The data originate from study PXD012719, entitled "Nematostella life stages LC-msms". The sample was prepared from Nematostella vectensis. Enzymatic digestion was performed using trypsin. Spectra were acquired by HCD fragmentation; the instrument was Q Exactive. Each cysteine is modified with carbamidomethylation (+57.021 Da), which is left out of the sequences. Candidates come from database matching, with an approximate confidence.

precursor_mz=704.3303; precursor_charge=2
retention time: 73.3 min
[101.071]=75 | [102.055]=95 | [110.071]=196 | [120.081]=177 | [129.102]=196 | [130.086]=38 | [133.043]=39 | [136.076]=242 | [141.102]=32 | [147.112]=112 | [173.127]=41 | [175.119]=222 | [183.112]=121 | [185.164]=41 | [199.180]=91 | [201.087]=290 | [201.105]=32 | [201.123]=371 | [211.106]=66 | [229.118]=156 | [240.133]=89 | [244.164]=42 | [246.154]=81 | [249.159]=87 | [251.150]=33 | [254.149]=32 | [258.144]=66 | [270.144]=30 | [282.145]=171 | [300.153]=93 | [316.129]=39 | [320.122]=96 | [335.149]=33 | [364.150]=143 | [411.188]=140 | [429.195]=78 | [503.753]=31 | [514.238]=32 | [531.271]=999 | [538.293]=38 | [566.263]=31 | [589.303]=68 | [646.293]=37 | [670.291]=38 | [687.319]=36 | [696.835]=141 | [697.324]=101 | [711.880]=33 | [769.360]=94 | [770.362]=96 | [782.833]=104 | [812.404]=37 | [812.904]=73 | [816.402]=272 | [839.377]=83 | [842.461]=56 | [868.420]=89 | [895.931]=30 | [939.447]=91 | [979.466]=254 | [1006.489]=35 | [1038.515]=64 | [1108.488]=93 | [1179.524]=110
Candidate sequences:
1. EVAEYIGDPVCR (confidence 99%)
Modifications: only the fixed ones
Precursor error: -2.8 ppm
Intensity explained: 56%
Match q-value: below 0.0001
Protein match: Protoporphyrinogen oxidase (NEMVEDRAFT_v1g207217, A7S5R2)
Measured neutral mass: 1406.646 Da
Peaks accounted for: 102.055 a1 | 133.043 immonium C(cam) | 136.076 immonium Y | 175.119 y1 | 201.087 AE internal | 201.123 a2 | 211.106 b2-18 | 229.118 b2 | 282.145 b3-18 | 300.153 b3 | 335.149 y2 | 364.150 AEY internal | 411.188 b4-18 | 429.195 b4 | 514.238 y4-17 | 531.271 y4 | 646.293 y5 | 816.402 y7 | 979.466 y8 | 1108.488 y9 | 1179.524 y10